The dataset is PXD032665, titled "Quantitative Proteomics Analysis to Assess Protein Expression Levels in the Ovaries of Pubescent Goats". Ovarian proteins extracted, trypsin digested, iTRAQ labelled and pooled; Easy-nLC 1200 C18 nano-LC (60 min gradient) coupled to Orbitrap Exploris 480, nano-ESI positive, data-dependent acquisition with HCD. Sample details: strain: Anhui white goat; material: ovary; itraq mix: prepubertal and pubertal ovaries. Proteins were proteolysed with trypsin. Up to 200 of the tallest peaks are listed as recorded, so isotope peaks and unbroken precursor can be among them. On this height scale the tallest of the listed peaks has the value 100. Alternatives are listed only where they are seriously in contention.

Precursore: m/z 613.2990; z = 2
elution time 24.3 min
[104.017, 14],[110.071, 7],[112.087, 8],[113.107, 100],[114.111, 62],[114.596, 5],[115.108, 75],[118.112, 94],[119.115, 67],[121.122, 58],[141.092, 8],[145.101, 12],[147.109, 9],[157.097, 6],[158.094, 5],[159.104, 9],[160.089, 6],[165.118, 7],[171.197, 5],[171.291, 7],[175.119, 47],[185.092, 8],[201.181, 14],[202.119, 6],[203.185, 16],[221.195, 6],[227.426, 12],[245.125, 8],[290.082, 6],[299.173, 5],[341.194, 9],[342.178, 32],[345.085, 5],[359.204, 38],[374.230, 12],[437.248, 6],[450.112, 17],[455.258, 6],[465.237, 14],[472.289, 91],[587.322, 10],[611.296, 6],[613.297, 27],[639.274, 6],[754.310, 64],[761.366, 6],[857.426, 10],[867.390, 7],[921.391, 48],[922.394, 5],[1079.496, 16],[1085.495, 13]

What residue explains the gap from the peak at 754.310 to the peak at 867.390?
The spacing comes out at 113.080. That corresponds to leucine or isoleucine (L/I), residue mass 113.084.

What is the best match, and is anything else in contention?
(itraq8)-C(cam)C(pam)DIPSR
How sure: 0.90

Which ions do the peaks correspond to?
112.087 imm(R-NH3), 113.107 reporter, 114.111 reporter, 115.108 reporter, 118.112 reporter, 119.115 reporter, 121.122 reporter, 157.097 PS-CO internal, 158.094 y1-NH3, 175.119 y1, 185.092 PS internal, 245.125 y2-NH3, 290.082 C(pam)D internal, 341.194 y3-H2O, 342.178 y3-NH3, 359.204 y3, 437.248 a1, 455.258 y4-NH3, 465.237 b1, 472.289 y4, 587.322 y5, 611.296 a2, 754.310 b3, 761.366 y6, 867.390 b4

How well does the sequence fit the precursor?
Against the calculated m/z of 613.3022, the error is -5.2 ppm.

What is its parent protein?
Collagen type XII alpha 1 chain (COL12A1, A0A452F8J7), residues 2716 to 2722 (other genes whose proteins hold it: 2).

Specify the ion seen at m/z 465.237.
At m/z 465.237 the ion is b1, which denotes the first residue (C), charge 1+.

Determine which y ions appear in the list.
y1, y3, y4, y5 and y6.